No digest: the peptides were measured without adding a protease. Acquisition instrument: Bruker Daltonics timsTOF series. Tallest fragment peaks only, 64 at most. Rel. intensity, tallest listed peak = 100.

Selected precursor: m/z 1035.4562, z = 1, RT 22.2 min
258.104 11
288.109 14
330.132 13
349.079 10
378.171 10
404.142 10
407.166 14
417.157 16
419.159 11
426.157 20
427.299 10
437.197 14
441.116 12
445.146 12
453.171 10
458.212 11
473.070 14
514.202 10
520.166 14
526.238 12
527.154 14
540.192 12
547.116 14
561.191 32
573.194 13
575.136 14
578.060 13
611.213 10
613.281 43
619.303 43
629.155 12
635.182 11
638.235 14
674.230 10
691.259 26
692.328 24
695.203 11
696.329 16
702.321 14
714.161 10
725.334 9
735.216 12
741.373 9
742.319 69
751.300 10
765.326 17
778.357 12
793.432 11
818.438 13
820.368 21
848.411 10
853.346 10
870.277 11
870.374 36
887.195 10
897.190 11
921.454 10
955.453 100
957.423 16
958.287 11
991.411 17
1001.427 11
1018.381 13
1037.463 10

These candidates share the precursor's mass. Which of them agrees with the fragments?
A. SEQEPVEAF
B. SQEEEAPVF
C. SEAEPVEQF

C, peptide SEAEPVEQF.

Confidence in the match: 99%
Peak identities: b4 417.157, b5 514.202, b6 613.281, y5 619.303, b7 742.319, b8-NH3 853.346, b8 870.374